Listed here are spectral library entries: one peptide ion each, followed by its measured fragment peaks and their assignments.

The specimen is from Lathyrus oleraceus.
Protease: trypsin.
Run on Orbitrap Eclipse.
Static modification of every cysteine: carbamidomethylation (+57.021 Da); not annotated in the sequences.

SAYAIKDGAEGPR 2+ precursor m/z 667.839
129.102 11
131.081 8 a(2)+
136.075 38 immonium Y
143.117 5
157.133 2
159.076 4 b(2)+
171.112 4
175.118 5 y(1)+
207.113 5 AY-CO internal
235.107 8 AY internal
242.186 3 IK internal
255.144 2 y(2)-NH3+
258.144 2
272.172 2 y(2)+
277.118 7
304.130 2 b(3)-H2O+
306.144 2 AYA internal
312.166 3 y(3)-NH3+
322.140 47 b(3)+
325.187 2
327.166 2
329.193 20 y(3)+
334.141 2
348.154 2
365.183 6 a(4)+
375.166 5 b(4)-H2O+
393.177 58 b(4)+
415.212 15 y(8)++
458.236 3 y(4)+
461.236 2
471.754 10 y(9)++
478.267 4 a(5)+
488.251 2 b(5)-H2O+
501.231 2
506.261 8 b(5)+
507.273 19 y(10)++
529.275 2 y(5)+
586.294 38 y(6)+
588.804 42 y(11)++
594.734 5
624.323 8 y(12)++
635.802 2
658.832 8 p-H2O++
701.321 70 y(7)+
749.381 7 b(7)+
789.343 2
810.330 4
812.388 3 y(8)-NH3+
827.339 2
828.344 2
829.416 100 y(8)+
845.343 6
846.346 11
933.384 4
942.498 49 y(9)+
954.383 2
972.398 2
989.399 2
990.400 4
1006.474 3
1013.536 36 y(10)+
1077.431 3
1164.463 4
1176.597 6 y(11)+
Confidence: near certain

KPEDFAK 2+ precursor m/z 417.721
84.080 100 immonium K-NH3
86.096 1
101.107 2 a(1)+
120.080 5 immonium F
129.101 27 y(1)-H2O+
130.086 13 y(1)-NH3+
143.117 1
147.112 13 y(1)+
165.138 1
199.107 3
200.139 2 y(2)-H2O+
209.128 1 b(2)-NH3+
218.149 6 y(2)+
226.154 3 b(2)+
227.102 5 b(4)-NH3++
235.107 1 DF-CO internal
245.076 1 ED internal
263.102 1 DF internal
334.138 1 DFA internal
337.187 2 b(3)-H2O+
342.129 20 PED internal
353.674 11 y(6)++
365.218 12 y(3)+
392.144 2 EDF internal
408.714 1 p-H2O++
409.208 8 p-NH3++
413.166 1
452.213 1 b(4)-H2O+
453.198 2 b(4)-NH3+
461.203 8
470.224 5 b(4)+
480.244 9 y(4)+
489.198 9 PEDF internal
521.268 1
532.239 7
560.234 8 PEDFA internal
572.271 1
578.245 2
591.276 2 y(5)-H2O+
600.267 2 b(5)-NH3+
609.287 8 y(5)+
617.292 5 b(5)+
643.309 1
660.334 2 a(6)+
670.318 2 b(6)-H2O+
671.301 1 b(6)-NH3+
688.329 7 b(6)+
706.339 50 y(6)+
Confidence: near certain

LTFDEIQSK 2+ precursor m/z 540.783
84.044 4 immonium E-H2O
84.081 8 immonium K-NH3
86.096 46 immonium L/I
120.081 39 immonium F
125.107 7
129.102 14 y(1)-H2O+
130.065 4
130.086 4 y(1)-NH3+
131.081 14
136.076 14
142.123 24
147.113 6 y(1)+
152.107 14
159.076 3
161.092 4
169.134 7
173.128 4
175.087 6
187.144 55 a(2)+
197.128 10 b(2)-H2O+
199.107 5
215.139 30 b(2)+
221.129 16 TF-CO internal
227.103 5
234.145 12 y(2)+
235.108 4 FD-CO internal
242.150 3 IQ internal
245.078 5 DE internal
248.161 3
249.124 3 TF internal
263.103 8 FD internal
267.960 3
299.932 5
314.135 7
344.195 13 b(3)-H2O+
345.178 12 y(3)-NH3+
358.162 5 DEI internal
362.204 17 b(3)+
364.151 4 TFD internal
392.146 12 FDE internal
427.218 3
433.717 8 y(7)++
475.288 15 y(4)+
477.235 4 b(4)+
487.913 3
493.193 3 TFDE internal
497.283 3
505.230 7 FDEI internal
531.776 4 p-H2O++
586.319 5 y(5)-H2O+
604.331 27 y(5)+
612.349 6
633.289 4
669.369 8
701.347 3 b(6)-H2O+
719.358 55 b(6)+
731.362 4
832.431 4
833.435 4
848.419 4 y(7)-H2O+
866.426 100 y(7)+
949.462 4 y(8)-H2O+
967.473 33 y(8)+
977.462 6
Confidence: near certain

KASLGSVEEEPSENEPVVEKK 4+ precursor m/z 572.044
129.102 16 y(1)-H2O+
130.086 4 y(1)-NH3+
147.113 7 y(1)+
157.097 5 PS-CO internal
185.092 5 PS internal
200.139 4 b(2)+
213.087 4
229.118 5 VE internal
231.098 7 EE-CO internal
240.134 7
241.082 17 EE-H2O internal
244.165 4
259.093 13 EE internal
275.208 15 y(2)+
288.156 4
296.125 7 EPS-H2O internal
314.135 4 EPS internal
350.224 8 y(6)++
386.241 6 y(3)-H2O+
400.257 4 b(4)+
404.251 11 y(3)+
419.223 9 y(11)+++
425.241 6 EPVV internal
428.178 7 PSEN internal
457.278 7 b(5)+
479.239 24
503.320 17 y(4)+
526.300 22 b(6)-H2O+
527.296 6
544.310 38 b(6)+
553.336 4 PVVEK internal
557.222 17 PSENE internal
579.805 9 y(10)++
602.388 5 y(5)+
615.384 7 a(7)+
619.327 6 y(11)-H2O++
619.822 9 y(11)-NH3++
625.368 10 b(7)-H2O+
628.332 100 y(11)++
634.322 7
643.379 32 b(7)+
668.255 4
683.848 15 y(12)-H2O++
692.852 4 y(12)++
699.441 42 y(6)+
748.368 7 y(13)-H2O++
754.404 4 b(8)-H2O+
757.375 6 y(13)++
763.363 4
772.421 23 b(8)+
812.891 8 y(14)-H2O++
821.896 8 y(14)++
828.483 7 y(7)+
852.411 4
860.416 18
883.453 5 b(9)-H2O+
901.464 22 b(9)+
942.527 16 y(8)+
944.541 5
981.454 5
1030.506 7 b(10)+
1071.569 9 y(9)+
1158.602 16 y(10)+
1255.655 13 y(11)+
Confidence: near certain

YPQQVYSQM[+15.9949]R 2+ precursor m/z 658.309
101.071 8 immonium Q
115.086 7
129.102 11
136.075 31 immonium Y
147.113 5
148.906 8
175.119 14 y(1)+
183.113 4
198.124 8 PQ-CO internal
201.124 7
226.119 43 PQ internal
233.129 34 a(2)+
240.098 11
243.144 4
257.124 6 QQ internal
261.124 20 b(2)+
268.094 6
311.173 6
313.189 5
322.153 4 y(2)+
339.166 11
354.178 32 PQQ internal
371.172 7 b(3)-H2O+
389.184 17 b(3)+
406.209 6
450.213 6 y(3)+
453.248 14 PQQV internal
473.249 15 y(4)-CH4SO+
487.247 17
496.257 4
500.215 6 b(4)-NH3+
517.242 22 b(4)+
519.247 22 y(8)-H2O++
536.266 15
537.247 36 y(4)+
544.780 53 y(9)-CH4SO++
559.259 9
568.265 20 y(9)-NH3++
576.779 100 y(9)++
588.315 16 a(5)+
609.285 4
616.312 15 b(5)+
626.311 63 p-CH4SO++
636.312 55 y(5)-CH4SO+
640.361 35
649.331 10
649.799 8 p-NH3++
662.317 5
700.310 73 y(5)+
735.381 45 y(6)-CH4SO+
799.379 50 y(6)+
825.380 4
846.413 6
863.440 64 y(7)-CH4SO+
910.415 6 y(7)-NH3+
927.437 67 y(7)+
932.448 5
974.472 16
991.497 52 y(8)-CH4SO+
995.463 6
1038.478 8 y(8)-NH3+
1055.497 37 y(8)+
1088.537 5
1152.540 5 y(9)+
Confidence: near certain

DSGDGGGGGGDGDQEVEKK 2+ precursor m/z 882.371
129.101 15 y(1)-H2O+
130.085 7 y(1)-NH3+
147.112 15 y(1)+
175.070 9 a(2)+
181.499 6
185.055 5 b(2)-H2O+
203.065 6 b(2)+
240.133 9
242.076 11 b(3)-H2O+
260.087 6 b(3)+
275.207 30 y(2)+
287.099 5 GDGG internal
344.118 7
375.115 7 b(4)+
386.239 12 y(3)-H2O+
404.250 26 y(3)+
414.124 6 b(5)-H2O+
432.134 7 b(5)+
471.147 9 b(6)-H2O+
489.157 10 b(6)+
503.318 22 y(4)+
528.169 9 b(7)-H2O+
546.179 9 b(7)+
585.188 7 b(8)-H2O+
595.246 6
603.200 8 b(8)+
609.782 9 y(12)++
630.210 6
632.360 14 y(5)+
638.294 20 y(13)++
643.857 6
660.223 7 b(9)+
665.845 8
666.806 23 y(14)++
686.312 7 y(15)-H2O++
695.316 100 y(15)++
696.662 5
717.245 5 b(10)+
743.394 11 y(6)-NH3+
743.822 6 y(16)-H2O++
752.829 26 y(16)++
760.419 32 y(6)+
772.329 8 y(17)-H2O++
779.879 5
781.340 62 y(17)++
814.259 6 b(11)-H2O+
815.855 9 y(18)-H2O++
824.856 58 y(18)++
832.270 16 b(11)+
864.358 9
864.847 8
873.363 73 p-H2O++
875.456 8
932.468 58 y(8)+
986.324 7
1004.318 14 b(13)+
1047.494 14 y(9)+
1104.516 26 y(10)+
1161.538 33 y(11)+
1218.561 41 y(12)+
1261.425 10 b(15)+
1275.583 32 y(13)+
1332.603 23 y(14)+
1389.623 21 y(15)+
Confidence: near certain